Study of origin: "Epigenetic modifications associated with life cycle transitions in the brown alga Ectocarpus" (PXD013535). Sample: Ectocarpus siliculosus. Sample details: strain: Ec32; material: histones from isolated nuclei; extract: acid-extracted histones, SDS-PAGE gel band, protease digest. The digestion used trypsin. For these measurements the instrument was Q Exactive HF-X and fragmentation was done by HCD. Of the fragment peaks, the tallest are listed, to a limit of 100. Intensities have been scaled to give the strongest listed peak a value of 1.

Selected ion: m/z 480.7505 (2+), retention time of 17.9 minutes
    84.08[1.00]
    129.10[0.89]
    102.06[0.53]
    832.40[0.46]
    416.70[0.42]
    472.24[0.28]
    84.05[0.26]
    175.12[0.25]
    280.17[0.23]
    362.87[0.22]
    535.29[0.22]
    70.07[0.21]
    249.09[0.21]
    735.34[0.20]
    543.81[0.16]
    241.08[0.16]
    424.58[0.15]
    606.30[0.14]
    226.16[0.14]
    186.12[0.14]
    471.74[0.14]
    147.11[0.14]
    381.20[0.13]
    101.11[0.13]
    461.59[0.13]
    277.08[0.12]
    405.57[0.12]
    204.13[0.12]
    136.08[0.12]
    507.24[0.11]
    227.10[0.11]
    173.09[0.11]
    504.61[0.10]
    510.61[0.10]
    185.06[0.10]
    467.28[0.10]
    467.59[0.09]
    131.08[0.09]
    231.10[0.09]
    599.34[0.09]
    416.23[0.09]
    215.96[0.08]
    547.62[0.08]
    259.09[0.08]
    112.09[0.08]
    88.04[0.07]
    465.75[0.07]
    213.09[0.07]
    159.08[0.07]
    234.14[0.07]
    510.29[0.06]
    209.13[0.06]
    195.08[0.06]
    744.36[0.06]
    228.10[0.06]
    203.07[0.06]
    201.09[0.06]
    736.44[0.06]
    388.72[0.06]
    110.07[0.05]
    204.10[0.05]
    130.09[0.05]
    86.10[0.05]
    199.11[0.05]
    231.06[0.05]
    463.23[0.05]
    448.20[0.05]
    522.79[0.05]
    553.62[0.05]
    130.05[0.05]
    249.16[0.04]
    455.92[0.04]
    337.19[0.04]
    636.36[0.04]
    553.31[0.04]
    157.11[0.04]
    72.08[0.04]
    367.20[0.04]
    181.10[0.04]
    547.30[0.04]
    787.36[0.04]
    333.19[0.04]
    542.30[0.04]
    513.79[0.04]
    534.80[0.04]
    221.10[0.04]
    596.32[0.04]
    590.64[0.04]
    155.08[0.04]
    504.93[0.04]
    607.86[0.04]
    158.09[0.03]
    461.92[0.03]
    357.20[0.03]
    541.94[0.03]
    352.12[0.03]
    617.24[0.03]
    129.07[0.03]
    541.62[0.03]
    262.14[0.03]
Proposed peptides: {"KPEVC[+71.0371]GTR": "90%"}
Theoretical neutral mass: 959.4859 Da | Error: +0.6 ppm | Explained intensity: 40% | Source protein: peptidylprolyl isomerase (Esi_0076_0106, D8LST8) | Stretches of unproven order: G6-T7
Peak annotations:
175.12 → y1+
333.19 → y3+
507.24 → y4+
606.30 → y5+
735.34 → y6+
832.40 → y7+
416.70 → y7++
226.16 → b2+
157.11 → y1-H2O+
158.09 → y1-NH3+
209.13 → b2-NH3+
337.19 → b3-H2O+
101.11 → a1+
471.74 → precursor-H2O++
472.24 → precursor-NH3++
70.07 → Imm-P
72.08 → Imm-V
84.05 → Imm-E-H2O
84.08 → Imm-K-NH3
102.06 → Imm-E
112.09 → Imm-R-NH3